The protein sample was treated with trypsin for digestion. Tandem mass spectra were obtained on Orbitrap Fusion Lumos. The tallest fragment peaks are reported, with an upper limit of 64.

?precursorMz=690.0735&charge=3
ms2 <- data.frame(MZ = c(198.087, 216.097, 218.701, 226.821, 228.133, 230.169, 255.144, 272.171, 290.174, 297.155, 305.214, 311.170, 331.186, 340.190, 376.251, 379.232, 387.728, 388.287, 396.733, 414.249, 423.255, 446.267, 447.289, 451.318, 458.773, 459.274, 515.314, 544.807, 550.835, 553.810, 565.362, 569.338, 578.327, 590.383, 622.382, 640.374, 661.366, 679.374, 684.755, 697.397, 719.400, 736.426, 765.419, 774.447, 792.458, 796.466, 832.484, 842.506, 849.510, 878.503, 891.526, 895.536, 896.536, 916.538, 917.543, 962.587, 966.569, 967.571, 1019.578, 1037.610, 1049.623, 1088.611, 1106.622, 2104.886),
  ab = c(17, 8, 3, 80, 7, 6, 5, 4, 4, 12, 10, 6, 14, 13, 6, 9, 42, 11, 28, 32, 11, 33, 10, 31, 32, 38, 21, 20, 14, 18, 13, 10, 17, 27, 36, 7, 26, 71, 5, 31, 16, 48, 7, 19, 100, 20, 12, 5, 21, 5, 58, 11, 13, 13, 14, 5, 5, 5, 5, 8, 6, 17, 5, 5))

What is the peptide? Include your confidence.
[+304.2071]-AAMTLVQSLLNGNK[+304.2071] 99%

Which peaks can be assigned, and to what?
792.458 is b5, 679.374 is b4, 891.526 is b6, 736.426 is y4, 622.382 is y3, 451.318 is y1, 661.366 is b4-H2O, 849.510 is y5, 774.447 is b5-H2O, 198.087 is int(QS-H2O), 578.327 is b3, 1088.611 is b8-H2O, 719.400 is y4-NH3, 565.362 is y2, 832.484 is y5-NH3, 305.214 is cleaved tag, 447.289 is b2, 216.097 is int(QS), 228.133 is int(VQ), 376.251 is b1, 1049.623 is y7, 962.587 is y6, 1106.622 is b8, 1019.578 is b7
Further peaks fit a co-eluting peptide: [+304.2071]-ALTPSAALAAVVGASPLPR/3 at m/z 689.41, with 272.171 is y2, 569.338 is y5, 590.383 is b3, 640.374 is y6, 697.397 is y7, 796.466 is y8, 895.536 is y9, 916.538 is b7, 966.569 is y10, 1037.610 is y11